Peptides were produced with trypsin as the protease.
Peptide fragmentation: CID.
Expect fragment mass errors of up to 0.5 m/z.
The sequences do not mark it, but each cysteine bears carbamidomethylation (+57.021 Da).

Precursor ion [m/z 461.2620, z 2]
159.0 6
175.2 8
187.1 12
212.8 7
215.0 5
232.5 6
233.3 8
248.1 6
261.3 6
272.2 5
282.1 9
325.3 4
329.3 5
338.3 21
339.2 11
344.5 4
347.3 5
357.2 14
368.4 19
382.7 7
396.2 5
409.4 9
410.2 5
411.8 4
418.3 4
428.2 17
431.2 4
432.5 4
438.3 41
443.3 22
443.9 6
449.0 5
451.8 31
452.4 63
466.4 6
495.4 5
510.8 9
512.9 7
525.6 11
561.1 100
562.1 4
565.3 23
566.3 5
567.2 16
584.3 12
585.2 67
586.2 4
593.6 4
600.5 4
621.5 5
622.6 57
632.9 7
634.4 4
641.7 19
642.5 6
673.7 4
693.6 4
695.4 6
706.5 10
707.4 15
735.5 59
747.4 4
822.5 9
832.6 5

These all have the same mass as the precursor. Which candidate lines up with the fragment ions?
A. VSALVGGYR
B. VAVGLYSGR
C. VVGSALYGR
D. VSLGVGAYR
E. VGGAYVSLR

Final answer: D, VSLGVGAYR. A count of matched b and y ions gives 10 for A, 5 for B, 5 for C, 16 for D and 5 for E.

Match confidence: 99%
Marked peaks: 175.2 is y1, 187.1 is b2, 272.2 is a3, 282.1 is b3-H2O, 338.3 is y2, 357.2 is b4, 368.4 is y7 2+, 409.4 is y3, 438.3 is b5-H2O, 452.4 is p-H2O 2+, 495.4 is b6-H2O, 565.3 is y5, 584.3 is b7, 622.6 is y6, 735.5 is y7, 747.4 is b8, 822.5 is y8